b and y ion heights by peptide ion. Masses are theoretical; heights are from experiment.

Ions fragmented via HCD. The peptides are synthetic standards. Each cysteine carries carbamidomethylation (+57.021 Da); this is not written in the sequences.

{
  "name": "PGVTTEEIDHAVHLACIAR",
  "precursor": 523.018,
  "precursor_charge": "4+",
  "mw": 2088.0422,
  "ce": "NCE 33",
  "ions": [[155.081, 61, "b2"], [175.119, 74, "y1"], [246.156, 15, "y2"], [254.150, 25, "b3"], [355.198, 14, "b4"], [359.240, 12, "y3"], [383.210, 9, "y10(3+)"], [420.729, 15, "y7(2+)"], [505.782, 16, "y9(2+)"], [519.271, 74, "y4"], [540.254, 12, "b10(2+)"], [574.311, 38, "y10(2+)"], [575.772, 36, "b11(2+)"], [578.958, 9, "y15(3+)"], [585.288, 13, "b6"], [590.308, 100, "y5"], [612.640, 9, "y16(3+)"], [625.307, 14, "b12(2+)"], [631.825, 45, "y11(2+)"], [688.367, 30, "y12(2+)"], [693.836, 24, "b13(2+)"], [703.392, 50, "y6"], [714.330, 42, "b7"], [752.888, 45, "y13(2+)"], [817.409, 25, "y14(2+)"], [840.451, 68, "y7"], [867.933, 41, "y15(2+)"], [918.457, 40, "y16(2+)"], [939.519, 40, "y8"], [942.441, 14, "b9"], [1010.556, 21, "y9"], [1147.615, 11, "y10"], [1249.606, 14, "b12"]]
}

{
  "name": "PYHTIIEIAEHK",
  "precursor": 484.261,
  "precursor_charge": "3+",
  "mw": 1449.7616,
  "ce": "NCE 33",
  "ions": [[147.113, 63, "y1"], [199.595, 7, "b3(2+)"], [242.629, 9, "y4(2+)"], [250.119, 19, "b4(2+)"], [261.123, 7, "b2"], [284.172, 100, "y2"], [299.171, 11, "y5(2+)"], [306.661, 17, "b5(2+)"], [363.203, 10, "b6(2+)"], [398.182, 49, "b3"], [413.214, 23, "y3"], [427.724, 5, "b7(2+)"], [484.251, 89, "y4"], [499.230, 70, "b4"], [595.830, 7, "y10(2+)"], [597.336, 67, "y5"], [612.314, 76, "b5"], [725.398, 38, "b6"], [726.378, 75, "y6"], [839.462, 38, "y7"], [854.441, 38, "b7"], [952.546, 7, "y8"], [1053.594, 8, "y9"]]
}

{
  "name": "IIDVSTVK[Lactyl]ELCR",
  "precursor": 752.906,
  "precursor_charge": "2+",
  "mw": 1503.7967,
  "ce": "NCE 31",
  "ions": [[175.119, 59, "y1"], [227.175, 42, "b2"], [342.202, 100, "b3"], [441.271, 13, "b4"], [448.234, 3, "y3"], [528.303, 7, "b5"], [529.292, 1, "b9(2+)"], [629.350, 3, "b6"], [728.419, 4, "b7"], [876.461, 1, "y6"], [928.535, 2, "b8"], [977.508, 2, "y7"], [1170.662, 1, "b10"]]
}